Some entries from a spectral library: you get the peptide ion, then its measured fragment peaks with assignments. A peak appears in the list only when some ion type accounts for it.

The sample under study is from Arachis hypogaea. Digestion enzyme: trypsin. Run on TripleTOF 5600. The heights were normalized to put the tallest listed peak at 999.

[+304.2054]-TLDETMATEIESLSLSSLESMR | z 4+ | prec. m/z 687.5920
(104.05, 319) [M immonium]
(393.18, 319) [y3]
(406.26, 493) [b1]
(417.20, 268) [internal ESLS]
(519.35, 442) [b2]
(522.23, 999) [y4]
(634.38, 502) [b3]
(635.32, 425) [y5]
(722.34, 293) [y6]
(763.40, 846) [b4]
(809.39, 838) [y7]
(846.44, 800) [b5-H2O]
(995.51, 420) [b6]
(1009.49, 907) [y9]
(1066.53, 250) [b7]
(1149.59, 299) [b8-H2O]
(1209.60, 536) [y11]
(1278.61, 447) [b9-H2O]
Posterior probability: 0.99